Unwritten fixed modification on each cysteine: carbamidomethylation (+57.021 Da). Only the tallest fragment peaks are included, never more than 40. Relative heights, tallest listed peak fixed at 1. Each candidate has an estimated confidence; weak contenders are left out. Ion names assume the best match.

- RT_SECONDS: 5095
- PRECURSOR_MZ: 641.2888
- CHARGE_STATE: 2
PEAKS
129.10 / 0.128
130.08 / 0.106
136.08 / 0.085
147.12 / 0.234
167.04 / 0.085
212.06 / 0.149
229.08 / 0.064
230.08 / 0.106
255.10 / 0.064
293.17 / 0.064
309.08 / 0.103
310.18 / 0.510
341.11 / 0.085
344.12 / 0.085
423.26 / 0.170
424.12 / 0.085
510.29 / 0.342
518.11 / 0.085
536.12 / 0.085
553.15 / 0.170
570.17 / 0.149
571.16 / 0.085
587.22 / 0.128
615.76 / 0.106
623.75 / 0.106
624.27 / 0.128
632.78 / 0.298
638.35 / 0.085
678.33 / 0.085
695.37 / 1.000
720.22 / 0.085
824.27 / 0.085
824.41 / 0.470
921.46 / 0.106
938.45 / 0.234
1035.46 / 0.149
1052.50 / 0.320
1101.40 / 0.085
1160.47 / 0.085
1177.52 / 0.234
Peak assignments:
| m/z | ion |
|---|---|
| 147.12 | y1 |
| 310.18 | y2 |
| 423.26 | y3 |
| 510.29 | y4 |
| 638.35 | y5 |
| 695.37 | y6 |
| 824.41 | y7 |
| 938.45 | y8 |
| 1052.50 | y9 |
| 230.08 | b2 |
| 344.12 | b3 |
| 129.10 | y1-H2O |
| 1035.46 | y9-NH3 |
| 212.06 | b2-H2O |
| 570.17 | b5-NH3 |
| 632.78 | p-NH3(2+) |
| 136.08 | imm. Y |
Candidate: DNNNEGQSLYK
Estimated probability: 0.99
Mods: none | Chemical formula: C52H80N16O22 | Theoretical neutral mass: 1280.5633 Da | Precursor mass error: -0.2 ppm | Share of listed intensity explained: 66% | Bonds covered: 9 of 10 | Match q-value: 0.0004 | Precursor neutral mass: 1280.563 Da | Order not shown by the fragments: D1-N2

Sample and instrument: Species sampled: Arabidopsis thaliana. Subclass I SnRK2-GFP or GFP-only expressing Arabidopsis seedlings were treated with mannitol and immunoprecipitated with anti-GFP beads to find interacting proteins. Identified by LC-MS/MS, with GFP-only plants as the control for nonspecific binders. Sample details: material: seedlings, GFP immunoprecipitate; extract: anti-GFP co-immunoprecipitation. Digested with trypsin. The instrument used was TripleTOF 5600.